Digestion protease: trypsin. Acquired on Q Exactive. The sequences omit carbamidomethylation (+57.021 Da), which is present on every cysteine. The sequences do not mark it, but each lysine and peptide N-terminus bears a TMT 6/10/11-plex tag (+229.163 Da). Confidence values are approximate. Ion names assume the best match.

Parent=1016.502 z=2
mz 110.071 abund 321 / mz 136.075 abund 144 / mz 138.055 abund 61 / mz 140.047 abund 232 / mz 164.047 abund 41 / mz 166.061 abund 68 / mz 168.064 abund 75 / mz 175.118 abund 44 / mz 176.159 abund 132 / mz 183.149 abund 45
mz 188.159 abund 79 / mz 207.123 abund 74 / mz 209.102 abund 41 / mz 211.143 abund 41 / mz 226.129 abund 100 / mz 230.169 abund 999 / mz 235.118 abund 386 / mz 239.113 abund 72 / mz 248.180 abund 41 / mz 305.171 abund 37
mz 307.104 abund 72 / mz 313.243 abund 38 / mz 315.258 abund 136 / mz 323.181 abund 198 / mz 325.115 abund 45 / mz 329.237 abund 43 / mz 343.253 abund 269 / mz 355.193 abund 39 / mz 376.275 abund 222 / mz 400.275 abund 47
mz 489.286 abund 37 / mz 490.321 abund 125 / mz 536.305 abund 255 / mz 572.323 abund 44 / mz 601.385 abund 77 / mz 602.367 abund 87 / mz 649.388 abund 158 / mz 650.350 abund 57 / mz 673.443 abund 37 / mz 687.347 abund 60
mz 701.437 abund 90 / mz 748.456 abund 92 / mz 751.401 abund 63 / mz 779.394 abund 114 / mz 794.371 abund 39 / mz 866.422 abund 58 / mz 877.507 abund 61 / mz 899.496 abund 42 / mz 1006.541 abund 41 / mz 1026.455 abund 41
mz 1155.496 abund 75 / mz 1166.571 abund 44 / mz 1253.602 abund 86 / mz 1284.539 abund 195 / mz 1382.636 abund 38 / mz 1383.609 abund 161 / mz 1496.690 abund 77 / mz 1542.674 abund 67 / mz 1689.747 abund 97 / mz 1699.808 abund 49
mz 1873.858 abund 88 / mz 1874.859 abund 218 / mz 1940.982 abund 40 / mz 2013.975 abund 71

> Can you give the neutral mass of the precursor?
Computed: 2030.989 Da. Method: (m/z − 1.00728) × 2.

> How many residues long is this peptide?
Peptide length = 12 residues.

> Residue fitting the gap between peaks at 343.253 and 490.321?
Measured gap 147.068 versus residue mass 147.068: a match to phenylalanine (F).

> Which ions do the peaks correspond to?
376.275 is y1 | 536.305 is y2 | 649.388 is y3 | 748.456 is y4 | 877.507 is y5 | 1006.541 is y6 | 1166.571 is y7 | 1253.602 is y8 | 1382.636 is y9 | 1542.674 is y10 | 1689.747 is y11 | 343.253 is b1 | 490.321 is b2 | 650.350 is b3 | 779.394 is b4 | 866.422 is b5 | 1026.455 is b6 | 1155.496 is b7 | 1284.539 is b8 | 1383.609 is b9 | 1496.690 is b10 | 315.258 is a1 | 751.401 is a4 | 230.169 is tag ion

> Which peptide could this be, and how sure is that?
LFCESCEEVICK
Chance of being right: 0.99
Next best: none found

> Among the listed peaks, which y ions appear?
y1, y2, y3, y4, y5, y6, y7, y8, y9, y10 and y11.

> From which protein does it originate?
Uncharacterized protein (NEMVEDRAFT_v1g207086, A7S5F1), residues 166 to 177.

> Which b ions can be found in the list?
b1, b2, b3, b4, b5, b6, b7, b8, b9 and b10.